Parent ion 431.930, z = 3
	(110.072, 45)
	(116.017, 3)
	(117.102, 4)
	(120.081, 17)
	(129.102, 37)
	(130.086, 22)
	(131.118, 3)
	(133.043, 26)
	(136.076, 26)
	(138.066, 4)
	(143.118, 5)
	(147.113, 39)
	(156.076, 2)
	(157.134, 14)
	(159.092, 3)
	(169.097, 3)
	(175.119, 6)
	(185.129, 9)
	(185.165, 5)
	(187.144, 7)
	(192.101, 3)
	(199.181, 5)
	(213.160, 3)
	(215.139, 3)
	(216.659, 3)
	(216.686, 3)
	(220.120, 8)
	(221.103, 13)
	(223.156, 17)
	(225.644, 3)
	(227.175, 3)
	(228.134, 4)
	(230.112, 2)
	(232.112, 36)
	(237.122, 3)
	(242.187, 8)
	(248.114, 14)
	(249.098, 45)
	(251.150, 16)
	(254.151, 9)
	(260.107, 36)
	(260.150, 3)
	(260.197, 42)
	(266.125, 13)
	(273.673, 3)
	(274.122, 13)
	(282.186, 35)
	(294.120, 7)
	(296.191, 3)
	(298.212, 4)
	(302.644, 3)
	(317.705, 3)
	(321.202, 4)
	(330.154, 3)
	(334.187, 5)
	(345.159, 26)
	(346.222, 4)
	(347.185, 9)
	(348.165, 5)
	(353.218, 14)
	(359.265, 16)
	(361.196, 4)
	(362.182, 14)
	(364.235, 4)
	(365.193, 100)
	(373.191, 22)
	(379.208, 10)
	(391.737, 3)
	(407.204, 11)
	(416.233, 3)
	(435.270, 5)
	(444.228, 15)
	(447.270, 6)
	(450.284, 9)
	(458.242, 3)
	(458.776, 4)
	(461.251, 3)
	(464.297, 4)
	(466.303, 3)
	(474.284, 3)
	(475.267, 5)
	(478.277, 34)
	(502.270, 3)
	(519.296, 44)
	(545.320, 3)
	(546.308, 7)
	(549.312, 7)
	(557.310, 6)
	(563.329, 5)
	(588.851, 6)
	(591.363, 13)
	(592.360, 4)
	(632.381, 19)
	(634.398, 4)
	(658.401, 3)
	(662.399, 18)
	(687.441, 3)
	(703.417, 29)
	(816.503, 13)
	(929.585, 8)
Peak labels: 110.07 -> Imm-H; 129.10 -> y1-H2O; 130.09 -> y1-NH3; 133.04 -> Imm-C(cam); 147.11 -> y1; 228.13 -> b2; 242.19 -> y2-H2O; 260.15 -> y4++; 260.20 -> y2; 298.21 -> int(IIA); 345.16 -> int(AIC(cam)); 347.19 -> b3-H2O; 348.17 -> b3-NH3; 359.27 -> y3; 364.24 -> int(HII); 365.19 -> b3; 373.19 -> int(IC(cam)V); 379.21 -> int(QHI); 435.27 -> int(HIIA); 444.23 -> int(AIC(cam)V); 450.28 -> a4; 458.24 -> int(IAIC(cam)); 461.25 -> b4-NH3; 478.28 -> b4; 502.27 -> y4-NH3; 519.30 -> y4; 591.36 -> b5; 632.38 -> y5; 662.40 -> b6; 703.42 -> y6; 816.50 -> y7; 929.59 -> y8
Match: VQHIIAIC(cam)VLK
P(correct): 0.99
Modifications: carbamidomethylation on C8 | Molecular formula: C59H104N16O14S | Bonds covered: 9 of 10 | Order taken from the database: V1-Q2

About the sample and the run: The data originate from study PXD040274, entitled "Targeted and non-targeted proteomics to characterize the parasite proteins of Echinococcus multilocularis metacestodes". Derived from Echinococcus multilocularis. Vesicle tissue lysed in 8 M urea, reduced, alkylated, short SDS-PAGE, lane cut into five slices, in-gel trypsin digestion; nanoLC C18 40-min gradient on Q Exactive, data-dependent top-10 label-free acquisition. Protein cleavage by trypsin. Which fragmentation method? HCD.